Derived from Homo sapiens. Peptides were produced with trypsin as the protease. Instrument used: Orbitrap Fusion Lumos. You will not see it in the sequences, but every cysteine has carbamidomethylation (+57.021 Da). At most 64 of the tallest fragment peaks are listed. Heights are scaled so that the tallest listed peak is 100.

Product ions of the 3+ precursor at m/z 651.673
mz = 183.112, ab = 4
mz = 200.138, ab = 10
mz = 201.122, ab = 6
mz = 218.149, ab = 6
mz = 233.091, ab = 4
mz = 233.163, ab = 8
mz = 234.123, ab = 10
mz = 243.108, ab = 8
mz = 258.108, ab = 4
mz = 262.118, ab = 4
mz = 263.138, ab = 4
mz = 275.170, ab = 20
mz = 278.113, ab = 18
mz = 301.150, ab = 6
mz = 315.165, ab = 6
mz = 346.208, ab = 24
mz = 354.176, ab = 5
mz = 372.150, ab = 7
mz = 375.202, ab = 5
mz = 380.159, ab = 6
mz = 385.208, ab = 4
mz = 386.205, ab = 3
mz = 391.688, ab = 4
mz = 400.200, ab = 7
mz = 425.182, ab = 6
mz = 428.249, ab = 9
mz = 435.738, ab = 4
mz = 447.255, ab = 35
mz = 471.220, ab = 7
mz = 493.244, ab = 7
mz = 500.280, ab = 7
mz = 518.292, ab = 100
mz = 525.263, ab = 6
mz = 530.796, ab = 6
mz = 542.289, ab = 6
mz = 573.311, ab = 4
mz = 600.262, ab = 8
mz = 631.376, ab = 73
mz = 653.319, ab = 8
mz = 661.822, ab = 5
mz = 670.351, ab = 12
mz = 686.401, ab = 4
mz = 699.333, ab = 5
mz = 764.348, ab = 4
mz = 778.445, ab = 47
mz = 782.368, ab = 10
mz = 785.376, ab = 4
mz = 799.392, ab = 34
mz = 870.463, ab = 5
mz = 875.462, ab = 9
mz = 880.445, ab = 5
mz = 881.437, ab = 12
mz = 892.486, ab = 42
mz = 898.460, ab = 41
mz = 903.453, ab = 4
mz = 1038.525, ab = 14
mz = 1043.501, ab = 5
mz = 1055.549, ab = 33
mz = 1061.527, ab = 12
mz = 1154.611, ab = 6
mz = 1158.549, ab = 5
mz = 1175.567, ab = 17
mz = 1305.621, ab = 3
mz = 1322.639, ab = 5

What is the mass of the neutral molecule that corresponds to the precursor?
1951.997 Da, calculated as (m/z − 1.00728) × 3.

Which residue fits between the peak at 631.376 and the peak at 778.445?
gap=147.069; residue=phenylalanine (F); residue mass=147.068

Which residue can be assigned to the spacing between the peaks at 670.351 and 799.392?
Taking the difference yields 129.041, in agreement with glutamate (E), residue mass 129.043.

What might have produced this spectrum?
AKDINQEVYNFLATAGAK
Match confidence: 99%

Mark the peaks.
b_2-NH3 183.112, b_2 200.138, y_2-NH3 201.122, y_2 218.149, int(NF-CO) 234.123, int(NQ) 243.108, int(QE) 258.108, int(NF) 262.118, b_5-NH3^2+ 263.138, y_3 275.170, int(YN) 278.113, int(ATAG) 301.150, b_3 315.165, y_4 346.208, int(NQE) 372.150, int(NFL) 375.202, b_7-NH3^2+ 391.688, b_7^2+ 400.200, int(YNF) 425.182, b_4 428.249, y_5 447.255, int(DINQ) 471.220, y_6-H2O 500.280, y_6 518.292, b_5-NH3 525.263, b_5 542.289, y_7 631.376, b_6-NH3 653.319, b_11^2+ 661.822, b_6 670.351, y_8 778.445, b_7-NH3 782.368, b_7 799.392, a_8 870.463, y_9-NH3 875.462, b_8-H2O 880.445, b_8-NH3 881.437, y_9 892.486, b_8 898.460, y_10-NH3 1038.525, y_10 1055.549, b_9 1061.527, y_11 1154.611, b_10-NH3 1158.549, b_10 1175.567, b_11 1322.639

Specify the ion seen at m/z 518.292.
mz=518.292; ion=y_6; description=the last 6 residues (ATAGAK), charge 1+